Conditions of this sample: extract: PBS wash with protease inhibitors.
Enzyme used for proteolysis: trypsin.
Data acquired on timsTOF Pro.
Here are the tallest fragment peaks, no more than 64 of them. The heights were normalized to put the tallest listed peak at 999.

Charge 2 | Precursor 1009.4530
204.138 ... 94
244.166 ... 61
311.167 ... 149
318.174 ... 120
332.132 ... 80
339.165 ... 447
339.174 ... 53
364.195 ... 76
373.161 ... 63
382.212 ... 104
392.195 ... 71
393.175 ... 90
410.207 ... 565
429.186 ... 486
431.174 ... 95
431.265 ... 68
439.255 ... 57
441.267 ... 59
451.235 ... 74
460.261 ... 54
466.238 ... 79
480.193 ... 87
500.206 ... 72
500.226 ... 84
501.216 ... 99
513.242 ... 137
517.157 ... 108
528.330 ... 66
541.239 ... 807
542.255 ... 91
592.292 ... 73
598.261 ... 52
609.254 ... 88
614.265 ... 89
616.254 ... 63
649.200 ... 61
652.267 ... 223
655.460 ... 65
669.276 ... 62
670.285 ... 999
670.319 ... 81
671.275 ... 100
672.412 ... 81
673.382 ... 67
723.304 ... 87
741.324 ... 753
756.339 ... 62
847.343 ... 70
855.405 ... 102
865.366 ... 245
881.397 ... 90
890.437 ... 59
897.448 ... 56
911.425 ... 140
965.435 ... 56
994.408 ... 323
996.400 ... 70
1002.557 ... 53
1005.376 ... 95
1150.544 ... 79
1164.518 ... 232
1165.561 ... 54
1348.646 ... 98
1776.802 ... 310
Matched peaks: b6 670.285; b5 541.239; b7 741.324; b4 410.207; b3 339.165; y9 994.408; y17 1776.802; y8 865.366; y11 1164.518; b6-H2O 652.267; a3 311.167; b9 911.425; y4 318.174; a4 382.212; y13 1348.646; y2 204.138; b4-NH3 393.175; b7-H2O 723.304; b4-H2O 392.195; y5 431.265
Match: (fo)-VNPAMEALGLEC(cam)NC(cam)LGGGK
Reliability: 90%
Mods: formylation on the N-terminus, carbamidomethylation on C12 and carbamidomethylation on C14 | Matched intensity: 62% | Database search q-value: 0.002 | Neutral mass: 2016.891 Da